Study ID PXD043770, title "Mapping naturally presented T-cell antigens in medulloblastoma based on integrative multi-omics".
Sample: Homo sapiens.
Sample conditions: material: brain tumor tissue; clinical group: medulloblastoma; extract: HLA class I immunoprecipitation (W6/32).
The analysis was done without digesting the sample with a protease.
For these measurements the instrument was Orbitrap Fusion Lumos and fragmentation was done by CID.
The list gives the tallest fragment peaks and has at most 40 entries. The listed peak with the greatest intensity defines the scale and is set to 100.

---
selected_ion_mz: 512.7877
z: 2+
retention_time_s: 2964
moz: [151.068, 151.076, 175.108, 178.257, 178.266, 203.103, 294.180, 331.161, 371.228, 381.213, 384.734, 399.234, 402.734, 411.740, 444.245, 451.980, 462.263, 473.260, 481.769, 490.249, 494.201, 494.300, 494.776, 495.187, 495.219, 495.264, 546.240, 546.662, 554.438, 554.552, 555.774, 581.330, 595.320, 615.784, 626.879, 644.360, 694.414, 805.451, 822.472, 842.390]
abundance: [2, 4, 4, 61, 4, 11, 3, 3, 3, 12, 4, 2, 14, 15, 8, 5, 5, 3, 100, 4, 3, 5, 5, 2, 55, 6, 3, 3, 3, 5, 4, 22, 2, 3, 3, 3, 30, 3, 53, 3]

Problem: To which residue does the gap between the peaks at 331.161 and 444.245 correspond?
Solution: The observed gap, 113.084, agrees with the residue mass of leucine or isoleucine (L/I), 113.084.

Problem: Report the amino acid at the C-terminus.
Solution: The residue is lysine (K).

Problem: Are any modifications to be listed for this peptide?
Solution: No.

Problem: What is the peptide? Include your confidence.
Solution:
  TTQLSLSFK (confidence 99%)

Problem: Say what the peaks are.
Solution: [(294.180, "y2"), (381.213, "y3"), (494.300, "y4"), (581.330, "y5"), (694.414, "y6"), (822.472, "y7"), (411.740, "y7²⁺"), (462.263, "y8²⁺"), (203.103, "b2"), (331.161, "b3"), (444.245, "b4"), (644.360, "b6"), (805.451, "y7-NH3"), (402.734, "y7-H2O²⁺"), (175.108, "a2")]

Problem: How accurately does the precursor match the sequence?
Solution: Calc. m/z 512.7873, error +0.8 ppm.

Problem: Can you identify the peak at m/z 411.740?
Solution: What appears at m/z 411.740 is y7²⁺, namely the last 7 residues (QLSLSFK), charge 2+.